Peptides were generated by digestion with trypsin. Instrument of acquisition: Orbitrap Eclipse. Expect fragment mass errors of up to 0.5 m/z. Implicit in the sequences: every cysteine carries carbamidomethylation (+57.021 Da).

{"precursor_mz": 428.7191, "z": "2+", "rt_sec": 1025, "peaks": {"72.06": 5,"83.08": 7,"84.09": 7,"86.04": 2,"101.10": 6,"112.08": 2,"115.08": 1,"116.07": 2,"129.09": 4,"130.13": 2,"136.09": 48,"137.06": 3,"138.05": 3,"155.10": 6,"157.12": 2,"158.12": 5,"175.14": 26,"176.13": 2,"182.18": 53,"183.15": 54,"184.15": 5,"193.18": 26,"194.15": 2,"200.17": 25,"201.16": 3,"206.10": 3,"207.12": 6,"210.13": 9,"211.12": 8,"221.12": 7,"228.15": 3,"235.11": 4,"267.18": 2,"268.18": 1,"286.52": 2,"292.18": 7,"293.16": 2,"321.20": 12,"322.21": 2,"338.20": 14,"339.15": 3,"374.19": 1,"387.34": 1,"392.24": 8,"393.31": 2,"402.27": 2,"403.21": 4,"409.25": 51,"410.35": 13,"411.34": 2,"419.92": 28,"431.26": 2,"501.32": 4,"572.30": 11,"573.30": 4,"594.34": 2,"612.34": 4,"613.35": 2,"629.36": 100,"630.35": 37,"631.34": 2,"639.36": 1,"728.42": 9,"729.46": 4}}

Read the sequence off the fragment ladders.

The precursor appears at m/z 428.7191 with charge 2+; its neutral mass is 855.424 Da.

Reading the y ions from the C-terminus, with water plus a proton (19.018) as the start:
y1 175.14: +156.12 = R
y2 338.20: +163.06 = Y
y3 409.25: +71.05 = A
y4 572.30: +163.05 = Y
y5 629.36: +57.06 = G
y6 728.42: +99.06 = V
From the end of the y ladder to the whole peptide (MH+): 128.01 = K/Q

Record: peptide QVGYAYR, matched; mass 855.424 Da, calculated. Telling K from Q takes more than these masses.

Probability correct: 99%
Annotated peaks: [(72.06, "imm. V"), (101.10, "a1+"), (136.09, "imm. Y"), (157.12, "y1-H2O+"), (158.12, "y1-NH3+"), (175.14, "y1+"), (200.17, "a2+"), (210.13, "b2-H2O+"), (228.15, "b2+"), (267.18, "b3-H2O+"), (321.20, "y2-NH3+"), (338.20, "y2+"), (392.24, "y3-NH3+"), (393.31, "y3-NH3+ isotope"), (409.25, "y3+"), (410.35, "y3+ isotope"), (419.92, "precursor-H2O++"), (501.32, "b5-H2O+"), (572.30, "y4+"), (573.30, "y4+ isotope"), (612.34, "y5-NH3+"), (613.35, "y5-NH3+ isotope"), (629.36, "y5+"), (630.35, "y5+ isotope"), (728.42, "y6+"), (729.46, "y6+ isotope")]